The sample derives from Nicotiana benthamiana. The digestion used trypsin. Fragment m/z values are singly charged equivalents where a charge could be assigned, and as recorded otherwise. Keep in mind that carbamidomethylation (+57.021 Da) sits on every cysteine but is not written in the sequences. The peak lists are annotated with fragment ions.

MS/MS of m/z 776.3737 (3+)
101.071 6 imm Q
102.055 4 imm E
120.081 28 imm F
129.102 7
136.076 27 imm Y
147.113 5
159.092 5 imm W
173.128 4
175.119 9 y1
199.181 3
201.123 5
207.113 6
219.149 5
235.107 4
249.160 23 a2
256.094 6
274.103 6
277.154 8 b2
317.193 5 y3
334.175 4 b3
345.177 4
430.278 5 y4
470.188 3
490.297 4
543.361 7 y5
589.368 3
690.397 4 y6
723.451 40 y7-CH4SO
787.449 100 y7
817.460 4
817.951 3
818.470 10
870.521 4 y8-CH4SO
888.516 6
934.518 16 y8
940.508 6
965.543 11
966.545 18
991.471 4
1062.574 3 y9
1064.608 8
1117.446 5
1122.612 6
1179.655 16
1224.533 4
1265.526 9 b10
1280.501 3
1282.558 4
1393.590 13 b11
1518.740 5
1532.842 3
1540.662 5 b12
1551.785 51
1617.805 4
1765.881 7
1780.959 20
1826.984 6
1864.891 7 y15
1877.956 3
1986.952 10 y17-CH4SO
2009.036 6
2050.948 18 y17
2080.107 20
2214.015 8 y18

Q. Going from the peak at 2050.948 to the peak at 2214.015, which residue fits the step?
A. Gap 163.067: tyrosine (Y), residue mass 163.063.

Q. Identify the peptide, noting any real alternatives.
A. LYGEWEKDDEQFPM(ox)LLAAR
Confidence in the match: 99%

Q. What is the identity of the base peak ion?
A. m/z 787.449 represents y7, namely the last 7 residues (PMLLAAR), charge 1+.